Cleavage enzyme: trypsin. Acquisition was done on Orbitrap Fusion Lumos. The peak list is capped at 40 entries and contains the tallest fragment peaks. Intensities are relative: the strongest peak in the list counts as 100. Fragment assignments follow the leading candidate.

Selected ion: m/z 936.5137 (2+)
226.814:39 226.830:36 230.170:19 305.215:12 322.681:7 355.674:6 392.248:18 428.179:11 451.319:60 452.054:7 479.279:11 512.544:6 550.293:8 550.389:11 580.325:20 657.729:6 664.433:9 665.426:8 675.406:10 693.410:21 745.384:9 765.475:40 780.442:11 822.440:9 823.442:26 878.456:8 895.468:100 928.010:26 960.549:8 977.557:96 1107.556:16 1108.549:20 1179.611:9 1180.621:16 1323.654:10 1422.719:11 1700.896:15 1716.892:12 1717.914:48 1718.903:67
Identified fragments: 451.319 y1; 550.389 y2; 664.433 y3; 765.475 y4; 977.557 y6; 1179.611 y8; 392.248 b1; 479.279 b2; 580.325 b3; 693.410 b4; 780.442 b5; 895.468 b6; 1107.556 b8; 675.406 b4-H2O; 928.010 parent-NH3²⁺; 428.179 int(PDTN); 305.215 intact tag
Peptide candidates:
#1 (+304.21)-SSTISDPDTNVK(+304.21): 99%
Modifications: a TMTpro tag on the N-terminus and a TMTpro tag on K12
Formula: C67[13C]14H136N16[15N]4O29
Theoretical neutral mass: 1871.0133 Da
Bond coverage: 10 of 11
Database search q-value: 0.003
Observed mass: 1871.013 Da
Cleavage: one end was not made by the enzyme